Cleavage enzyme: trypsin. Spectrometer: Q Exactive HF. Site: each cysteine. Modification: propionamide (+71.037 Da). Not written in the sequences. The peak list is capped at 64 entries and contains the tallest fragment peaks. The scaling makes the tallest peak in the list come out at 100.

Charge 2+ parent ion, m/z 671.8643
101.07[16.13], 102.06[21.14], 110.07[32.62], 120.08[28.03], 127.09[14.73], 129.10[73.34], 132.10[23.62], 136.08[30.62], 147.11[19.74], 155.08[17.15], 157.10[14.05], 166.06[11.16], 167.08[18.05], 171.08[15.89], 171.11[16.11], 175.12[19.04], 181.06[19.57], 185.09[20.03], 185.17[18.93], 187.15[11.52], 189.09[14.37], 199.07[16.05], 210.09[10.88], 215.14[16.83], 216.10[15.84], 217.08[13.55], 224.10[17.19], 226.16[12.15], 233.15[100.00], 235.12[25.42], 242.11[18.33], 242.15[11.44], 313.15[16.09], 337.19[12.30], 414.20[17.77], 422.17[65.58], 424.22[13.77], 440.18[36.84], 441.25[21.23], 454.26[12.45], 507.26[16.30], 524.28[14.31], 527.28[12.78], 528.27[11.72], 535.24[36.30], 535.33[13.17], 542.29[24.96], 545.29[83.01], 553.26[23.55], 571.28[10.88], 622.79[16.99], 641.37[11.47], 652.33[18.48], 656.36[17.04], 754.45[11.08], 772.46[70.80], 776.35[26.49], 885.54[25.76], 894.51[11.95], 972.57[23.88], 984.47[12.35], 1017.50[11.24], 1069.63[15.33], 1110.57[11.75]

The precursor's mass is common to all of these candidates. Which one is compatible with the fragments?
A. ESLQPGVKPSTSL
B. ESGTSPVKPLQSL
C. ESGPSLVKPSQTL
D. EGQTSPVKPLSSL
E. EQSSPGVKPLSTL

ESGPSLVKPSQTL, labeled C.

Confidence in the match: 99%
Fragment ions: 233.15 = y2; 545.29 = y5; 772.46 = y7; 440.18 = b5-H2O; 885.54 = y8; 972.57 = y9; 132.10 = y1; 553.26 = b6-H2O; 441.25 = internal KPSQ; 102.06 = a1; 185.09 = internal PS; 652.33 = b7-H2O; 242.11 = internal SGP; 167.08 = internal PS-H2O; 414.20 = internal PSQT; 224.10 = internal SGP-H2O; 155.08 = internal GP; 656.36 = y6-NH3; 215.14 = y2-H2O; 101.07 = imm Q; 313.15 = internal PSQ; 199.07 = b2-H2O; 216.10 = internal SQ; 1069.63 = y10; 127.09 = internal GP-CO; 189.09 = a2; 157.10 = internal PS-CO; 217.08 = b2; 527.28 = y5-H2O; 226.16 = internal KP; 1110.57 = b11; 528.27 = y5-NH3; 754.45 = y7-H2O; 571.28 = b6